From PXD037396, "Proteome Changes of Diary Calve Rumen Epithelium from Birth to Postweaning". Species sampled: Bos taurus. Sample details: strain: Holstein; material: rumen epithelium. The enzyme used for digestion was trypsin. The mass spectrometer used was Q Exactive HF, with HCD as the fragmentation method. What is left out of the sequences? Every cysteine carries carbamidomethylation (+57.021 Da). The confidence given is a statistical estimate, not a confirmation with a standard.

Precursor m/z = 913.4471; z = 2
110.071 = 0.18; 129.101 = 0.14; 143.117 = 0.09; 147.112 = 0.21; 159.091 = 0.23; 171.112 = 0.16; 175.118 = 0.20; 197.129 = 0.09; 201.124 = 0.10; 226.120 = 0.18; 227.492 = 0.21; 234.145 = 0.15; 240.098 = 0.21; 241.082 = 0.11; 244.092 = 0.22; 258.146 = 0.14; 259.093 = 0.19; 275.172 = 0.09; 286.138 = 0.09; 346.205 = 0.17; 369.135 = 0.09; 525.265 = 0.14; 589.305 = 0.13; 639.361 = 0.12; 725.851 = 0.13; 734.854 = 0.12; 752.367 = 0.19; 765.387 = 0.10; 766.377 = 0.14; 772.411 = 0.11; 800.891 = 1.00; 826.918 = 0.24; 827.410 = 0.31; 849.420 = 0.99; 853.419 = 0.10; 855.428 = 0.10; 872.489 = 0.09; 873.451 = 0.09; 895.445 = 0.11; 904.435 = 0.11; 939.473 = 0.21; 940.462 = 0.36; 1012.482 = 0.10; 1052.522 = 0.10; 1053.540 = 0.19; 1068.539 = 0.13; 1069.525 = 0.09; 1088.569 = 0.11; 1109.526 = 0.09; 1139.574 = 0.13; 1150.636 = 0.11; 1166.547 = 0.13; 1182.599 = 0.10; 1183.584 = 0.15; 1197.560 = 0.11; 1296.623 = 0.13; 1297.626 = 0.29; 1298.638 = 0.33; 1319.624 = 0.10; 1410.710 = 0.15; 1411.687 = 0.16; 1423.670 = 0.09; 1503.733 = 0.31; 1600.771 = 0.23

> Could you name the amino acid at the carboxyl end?
Lysine, i.e. K.

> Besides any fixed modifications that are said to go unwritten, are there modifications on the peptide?
No, none to report.

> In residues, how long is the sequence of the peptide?
The peptide has 18 residues.

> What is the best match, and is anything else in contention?
GAPPPSACSEGLLGWAQK
Conf.: near certain

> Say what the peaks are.
129.10 = y1-H2O; 147.11 = y1; 159.09 = imm(W); 226.12 = b3; 258.15 = y2-NH3; 275.17 = y2; 346.21 = y3; 589.31 = y5; 752.37 = y14++; 800.89 = y15++; 849.42 = y16++; 872.49 = y8; 904.44 = precursor-H2O++; 1088.57 = y10; 1319.62 = y12; 1503.73 = y14; 1600.77 = y15

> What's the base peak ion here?
At m/z 800.891 the ion is y15++, which denotes the last 15 residues (PPSACSEGLLGWAQK), charge 2+.